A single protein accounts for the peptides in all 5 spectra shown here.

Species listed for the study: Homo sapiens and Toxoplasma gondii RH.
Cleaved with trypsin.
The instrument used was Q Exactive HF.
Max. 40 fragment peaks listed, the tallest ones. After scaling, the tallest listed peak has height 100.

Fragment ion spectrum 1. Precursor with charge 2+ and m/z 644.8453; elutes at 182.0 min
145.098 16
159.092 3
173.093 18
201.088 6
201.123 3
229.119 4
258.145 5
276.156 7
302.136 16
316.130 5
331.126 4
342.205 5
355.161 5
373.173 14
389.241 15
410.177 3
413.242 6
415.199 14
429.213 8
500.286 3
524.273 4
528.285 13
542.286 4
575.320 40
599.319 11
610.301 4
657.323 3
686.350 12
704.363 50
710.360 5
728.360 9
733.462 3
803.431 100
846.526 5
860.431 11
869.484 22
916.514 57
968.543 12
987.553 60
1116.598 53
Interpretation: TAEAIVEWIEK
Reliability: firm, 99%
Annotated peaks: a2 145.10; Imm-W 159.09; b2 173.09; int AE 201.09; int VE-CO 201.12; int VE 229.12; y2-H2O 258.15; y2 276.16; b3 302.14; int EW 316.13; int IVE 342.21; b4-H2O 355.16; b4 373.17; y3 389.24; int EAIV 413.24; int VEW 415.20; int EWI 429.21; int IVEW 528.29; y4 575.32; y5-H2O 686.35; y5 704.36; y6 803.43; y7 916.51; y8 987.55; y9 1116.60

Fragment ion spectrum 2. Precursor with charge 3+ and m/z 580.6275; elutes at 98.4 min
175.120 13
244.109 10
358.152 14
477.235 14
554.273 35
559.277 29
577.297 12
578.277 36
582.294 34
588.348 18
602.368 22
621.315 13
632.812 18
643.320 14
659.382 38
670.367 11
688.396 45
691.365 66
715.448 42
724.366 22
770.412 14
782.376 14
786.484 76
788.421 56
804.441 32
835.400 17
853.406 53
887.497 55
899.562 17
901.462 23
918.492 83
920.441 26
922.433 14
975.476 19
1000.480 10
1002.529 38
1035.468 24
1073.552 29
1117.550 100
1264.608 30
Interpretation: ISQFFDDVEAGKIDR
Reliability: firm, 99%
Annotated peaks: y1 175.12; y10 2+ 559.28; y5 588.35; y11 2+ 632.81; y6 659.38; y7-H2O 770.41; y7 788.42; y8 887.50; y9 1002.53; y10 1117.55; y11 1264.61
Apparently also in the isolation window: GWNILTNSEK, charge 2, m/z 581.30; its peaks: b2 244.11; b3 358.15; y5 578.28; y6 691.37; y7 804.44; y8 918.49

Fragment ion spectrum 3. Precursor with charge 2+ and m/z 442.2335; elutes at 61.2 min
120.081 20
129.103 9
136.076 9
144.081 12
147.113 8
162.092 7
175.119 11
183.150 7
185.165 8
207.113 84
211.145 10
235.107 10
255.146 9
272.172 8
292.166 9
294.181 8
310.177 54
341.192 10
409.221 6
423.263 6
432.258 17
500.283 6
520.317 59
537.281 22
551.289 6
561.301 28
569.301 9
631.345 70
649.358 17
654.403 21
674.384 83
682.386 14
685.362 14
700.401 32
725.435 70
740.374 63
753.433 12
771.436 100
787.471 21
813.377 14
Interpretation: SFEPIYK
Reliability: firm, 99%
Annotated peaks: Imm-F 120.08; y1-H2O 129.10; Imm-Y 136.08; y1 147.11; a2 207.11; b2 235.11; y2-H2O 292.17; y2 310.18; y3 423.26; y4 520.32; y5-H2O 631.35; y5 649.36

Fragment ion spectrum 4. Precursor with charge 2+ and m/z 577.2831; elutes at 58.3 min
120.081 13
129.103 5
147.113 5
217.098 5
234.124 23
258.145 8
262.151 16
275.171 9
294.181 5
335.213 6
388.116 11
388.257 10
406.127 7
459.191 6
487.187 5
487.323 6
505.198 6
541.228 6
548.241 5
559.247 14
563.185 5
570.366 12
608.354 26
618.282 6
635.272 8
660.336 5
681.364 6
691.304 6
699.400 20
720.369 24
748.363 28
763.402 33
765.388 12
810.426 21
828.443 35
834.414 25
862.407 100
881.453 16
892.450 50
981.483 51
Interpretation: NFEEM[+15.9949]VIQK
Reliability: firm, 99%
Annotated peaks: Imm-F 120.08; y1-H2O 129.10; y1 147.11; a2 234.12; y2-NH3 258.15; y2 275.17; int EEM[+15.9949]-H2O 388.12; y3 388.26; int EEM[+15.9949] 406.13; y4 487.32; int EEM[+15.9949]V 505.20; y5-CH4SO 570.37; y6-CH4SO 699.40; y6 763.40; y7-CH4SO 828.44; y7 892.45

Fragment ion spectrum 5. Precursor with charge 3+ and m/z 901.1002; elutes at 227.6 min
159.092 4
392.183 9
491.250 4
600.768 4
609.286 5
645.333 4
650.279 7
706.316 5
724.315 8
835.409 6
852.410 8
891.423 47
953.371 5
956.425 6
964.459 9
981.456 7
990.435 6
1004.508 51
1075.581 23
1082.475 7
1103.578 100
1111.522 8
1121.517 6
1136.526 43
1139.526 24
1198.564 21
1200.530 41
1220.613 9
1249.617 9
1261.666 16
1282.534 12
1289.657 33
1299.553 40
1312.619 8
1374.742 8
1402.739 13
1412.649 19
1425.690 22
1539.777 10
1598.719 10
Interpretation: YIDRDLDLVWLC[+57.0215]GTEKDFDEAK
Reliability: firm, 99%
Annotated peaks: Imm-W 159.09; b3 392.18; y5 609.29; b10 2+ 645.33; y11 2+ 650.28; y6 724.32; y7 852.41; b7 891.42; y8 981.46; b8 1004.51; a9 1075.58; b9 1103.58; y10-H2O 1121.52; y10 1139.53; a10 1261.67; y11-NH3 1282.53; b10 1289.66; y11 1299.55; a11 1374.74; b11 1402.74; y12 1412.65; y13 1598.72

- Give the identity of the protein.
  Protein disulfide-isomerase (BN1205_009420, A0A0F7UU04, Toxoplasma gondii).

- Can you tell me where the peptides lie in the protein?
  TAEAIVEWIEK (121-131), YIDRDLDLVWLCGTEKDFDEAK (238-259), ISQFFDDVEAGKIDR (323-337), NFEEMVIQK (359-367), SFEPIYK (385-391).

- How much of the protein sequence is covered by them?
  64 of 471 residues (14%).